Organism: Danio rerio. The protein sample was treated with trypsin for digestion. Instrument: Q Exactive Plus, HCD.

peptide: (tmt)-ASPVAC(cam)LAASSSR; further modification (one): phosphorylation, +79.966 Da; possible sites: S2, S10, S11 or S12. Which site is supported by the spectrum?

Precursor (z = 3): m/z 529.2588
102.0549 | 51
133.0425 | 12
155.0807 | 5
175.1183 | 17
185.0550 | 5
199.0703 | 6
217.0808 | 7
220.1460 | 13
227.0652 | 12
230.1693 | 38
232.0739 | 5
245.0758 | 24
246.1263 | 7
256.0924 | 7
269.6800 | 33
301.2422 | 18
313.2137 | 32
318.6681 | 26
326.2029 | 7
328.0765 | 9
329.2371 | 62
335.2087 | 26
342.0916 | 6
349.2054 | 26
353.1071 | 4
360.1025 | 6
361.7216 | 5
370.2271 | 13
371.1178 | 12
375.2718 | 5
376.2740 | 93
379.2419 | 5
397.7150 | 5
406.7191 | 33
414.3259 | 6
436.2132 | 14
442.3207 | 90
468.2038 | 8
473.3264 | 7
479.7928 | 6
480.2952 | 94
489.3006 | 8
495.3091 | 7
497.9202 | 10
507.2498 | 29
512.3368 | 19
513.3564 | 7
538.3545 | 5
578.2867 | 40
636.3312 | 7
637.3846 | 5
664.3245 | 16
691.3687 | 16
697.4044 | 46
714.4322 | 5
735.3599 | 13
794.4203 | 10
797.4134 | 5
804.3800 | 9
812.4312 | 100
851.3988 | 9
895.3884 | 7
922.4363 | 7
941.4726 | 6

With the modification on S2 there is a fit to y5 at 507.2498, y6 at 578.2867 and b4 at 664.3245; with it on S10 there is not. ion(s): y5 at 507.2498, y6 at 578.2867 and b4 at 664.3245 | fits: S2 | does not fit: S11. The observation of y5 at 507.2498, y6 at 578.2867 and b4 at 664.3245 is consistent with S2 and inconsistent with S12. Localized to S2: (tmt)-AS(ph)PVAC(cam)LAASSSR.

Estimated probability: 0.99
Identified fragments:
133.0425 → imm. C(cam)
175.1183 → y1
230.1693 → tag ion
370.2271 → b2-H3PO4
436.2132 → y4
468.2038 → b2
507.2498 → y5
578.2867 → y6
636.3312 → a4
637.3846 → b5-H3PO4
664.3245 → b4
691.3687 → y7
735.3599 → b5
797.4134 → b6-H3PO4
851.3988 → y8
895.3884 → b6
922.4363 → y9